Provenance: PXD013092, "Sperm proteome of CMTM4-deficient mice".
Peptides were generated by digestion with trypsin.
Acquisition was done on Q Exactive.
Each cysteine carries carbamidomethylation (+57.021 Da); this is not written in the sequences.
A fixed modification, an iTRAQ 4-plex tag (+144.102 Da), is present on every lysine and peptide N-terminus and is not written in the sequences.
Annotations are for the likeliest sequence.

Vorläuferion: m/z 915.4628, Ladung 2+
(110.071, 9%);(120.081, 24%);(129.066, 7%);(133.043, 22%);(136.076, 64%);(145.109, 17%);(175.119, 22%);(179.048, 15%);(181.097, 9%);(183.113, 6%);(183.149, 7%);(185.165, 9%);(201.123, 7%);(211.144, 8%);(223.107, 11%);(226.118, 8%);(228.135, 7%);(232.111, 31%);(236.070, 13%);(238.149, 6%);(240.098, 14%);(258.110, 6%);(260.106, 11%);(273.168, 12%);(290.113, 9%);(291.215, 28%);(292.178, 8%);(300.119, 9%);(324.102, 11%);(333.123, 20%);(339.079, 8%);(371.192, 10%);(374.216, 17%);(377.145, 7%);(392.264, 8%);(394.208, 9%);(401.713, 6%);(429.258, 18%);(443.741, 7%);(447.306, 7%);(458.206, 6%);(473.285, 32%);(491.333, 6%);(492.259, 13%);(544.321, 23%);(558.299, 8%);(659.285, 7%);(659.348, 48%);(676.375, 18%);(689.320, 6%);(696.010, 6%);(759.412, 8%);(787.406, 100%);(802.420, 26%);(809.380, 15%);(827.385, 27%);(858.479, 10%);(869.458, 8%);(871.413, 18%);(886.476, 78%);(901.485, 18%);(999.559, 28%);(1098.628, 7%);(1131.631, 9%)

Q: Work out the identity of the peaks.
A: b6 at 787.406, b7 at 886.476, imm(Y) at 136.076, b5 at 659.348, b3 at 473.285, internal-CV-CO at 232.111, b8 at 999.559, imm(F) at 120.081, b4 at 544.321, imm(C(cam)) at 133.043, b2 at 374.216, tag ion at 145.109, b1 at 273.168, internal-CV at 260.106, internal-YC at 324.102, a7 at 858.479, a6 at 759.412, internal-TV at 201.123, b9 at 1098.628, internal-QV at 228.135, internal-TV-H2O at 183.113

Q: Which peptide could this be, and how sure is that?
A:
  QTVADQVLVGSYCVF (almost certain)

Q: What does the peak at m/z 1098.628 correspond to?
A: m/z 1098.628 is b9: the first 9 residues (QTVADQVLV), charge 1+.